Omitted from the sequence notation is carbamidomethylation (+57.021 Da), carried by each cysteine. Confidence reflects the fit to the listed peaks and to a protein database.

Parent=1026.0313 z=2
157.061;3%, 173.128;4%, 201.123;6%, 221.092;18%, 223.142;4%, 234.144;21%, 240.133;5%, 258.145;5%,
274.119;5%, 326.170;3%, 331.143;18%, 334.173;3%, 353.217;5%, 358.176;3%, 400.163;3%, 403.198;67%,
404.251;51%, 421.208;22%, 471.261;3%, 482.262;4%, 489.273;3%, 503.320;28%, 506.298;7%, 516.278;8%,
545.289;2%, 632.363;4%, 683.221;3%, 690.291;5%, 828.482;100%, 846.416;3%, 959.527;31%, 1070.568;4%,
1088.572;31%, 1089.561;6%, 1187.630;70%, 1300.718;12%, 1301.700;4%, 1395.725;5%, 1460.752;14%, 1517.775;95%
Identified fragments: {"173.128": "internal-IS-CO", "201.123": "internal-IS", "221.092": "b2", "234.144": "y2", "240.133": "internal-GIS-H2O", "258.145": "internal-GIS", "326.170": "internal-PVE", "331.143": "internal-IGC", "334.173": "b3", "403.198": "b4-H2O", "404.251": "y4", "421.208": "b4", "471.261": "y9-H2O²⁺", "482.262": "internal-PVEVG", "503.320": "y5", "516.278": "b5-H2O", "632.363": "y6", "828.482": "y8", "846.416": "b8-H2O", "959.527": "y9", "1070.568": "y10-H2O", "1088.572": "y10", "1187.630": "y11", "1300.718": "y12", "1460.752": "y13", "1517.775": "y14"}
Proposed peptide: YGISIGCIVEMPVEVGISK (99%)
Modifications: only the fixed ones | Monoisotopic mass: 2050.0479 Da | Precursor mass error: +0.1 ppm | Matched intensity: 91% | Source protein: 2,3-bisphosphoglycerate-independent phosphoglycerate mutase (apgM, A0A060HI05) | Location: 268-286 | Precursor neutral mass: 2050.048 Da | Residues the ladder does not order: Y1-G2, P12-V13, G16-I17, S18-K19

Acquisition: The sample is from Nitrososphaera viennensis EN76. Recorded for this sample: strain: EN76; material: cells; treatment: copper limitation (TETA chelator); time: 13 days; extract: TRIzol protein extract. Digest: trypsin. Recorded on Q Exactive Plus. Charge deconvolution was applied to those fragments whose charge was readable.